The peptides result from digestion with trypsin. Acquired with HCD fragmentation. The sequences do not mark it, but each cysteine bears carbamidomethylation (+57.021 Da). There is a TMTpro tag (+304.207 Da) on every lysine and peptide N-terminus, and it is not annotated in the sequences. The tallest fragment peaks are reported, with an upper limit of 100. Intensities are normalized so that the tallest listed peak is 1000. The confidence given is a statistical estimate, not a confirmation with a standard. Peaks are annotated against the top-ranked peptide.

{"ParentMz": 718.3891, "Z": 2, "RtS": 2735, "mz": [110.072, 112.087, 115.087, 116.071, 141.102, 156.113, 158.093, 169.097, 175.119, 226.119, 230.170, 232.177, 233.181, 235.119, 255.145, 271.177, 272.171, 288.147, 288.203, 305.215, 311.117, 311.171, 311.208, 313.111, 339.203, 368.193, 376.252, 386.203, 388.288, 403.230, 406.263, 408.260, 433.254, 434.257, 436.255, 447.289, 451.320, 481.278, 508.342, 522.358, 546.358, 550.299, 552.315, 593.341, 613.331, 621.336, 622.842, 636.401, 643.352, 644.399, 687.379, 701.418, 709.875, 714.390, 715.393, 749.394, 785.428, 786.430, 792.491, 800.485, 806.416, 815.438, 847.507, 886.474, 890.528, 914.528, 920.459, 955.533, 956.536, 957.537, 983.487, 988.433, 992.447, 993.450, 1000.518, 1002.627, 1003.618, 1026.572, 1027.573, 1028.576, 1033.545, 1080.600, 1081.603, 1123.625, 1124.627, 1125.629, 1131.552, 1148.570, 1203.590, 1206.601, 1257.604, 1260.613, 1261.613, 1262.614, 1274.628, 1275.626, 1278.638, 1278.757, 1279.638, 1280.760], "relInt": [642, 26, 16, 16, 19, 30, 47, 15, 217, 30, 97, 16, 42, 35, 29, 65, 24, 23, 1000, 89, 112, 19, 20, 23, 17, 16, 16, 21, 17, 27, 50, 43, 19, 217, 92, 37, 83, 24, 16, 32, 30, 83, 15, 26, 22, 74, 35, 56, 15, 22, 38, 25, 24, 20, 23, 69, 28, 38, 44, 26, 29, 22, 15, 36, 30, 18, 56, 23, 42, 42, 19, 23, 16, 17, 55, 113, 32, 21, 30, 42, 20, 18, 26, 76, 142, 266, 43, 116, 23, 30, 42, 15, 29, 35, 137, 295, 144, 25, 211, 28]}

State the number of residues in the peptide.
Residues: 10.

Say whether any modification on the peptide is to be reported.
No reportable modification.

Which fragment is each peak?
- y1 +R, 175.12
- y2 +L, 288.20
- y3 +D, 403.23
- y6 +GNL, 687.38
- y7 +Q, 815.44
- y8 +A, 886.47
- y9 +N, 1000.52
- b1 +M, 436.26
- b2 +N, 550.30
- b3 +A, 621.34
- b4 +Q, 749.39
- b5 +G, 806.42
- b6 +N, 920.46
- b7 +L, 1033.55
- b8 +D, 1148.57
- y1-NH3, 158.09
- y2-NH3, 271.18
- y3-NH3, 386.20
- y5-NH3, 613.33
- y9-NH3, 983.49
- b8-NH3, 1131.55
- a1, 408.26
- a3, 593.34
- parent-NH3²⁺, 709.88
- immonium R-NH3, 112.09
- intact tag, 305.22

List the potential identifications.
MNAQGNLDLR, probability 99%
Apparently also in the isolation window: EPLGVNAK, charge 2, m/z 718.44; its peaks: y1 451.32, y2 522.36, y3 636.40, b3 644.40, b4 701.42, y5 792.49, b5 800.49, b6 914.53, y7 1002.63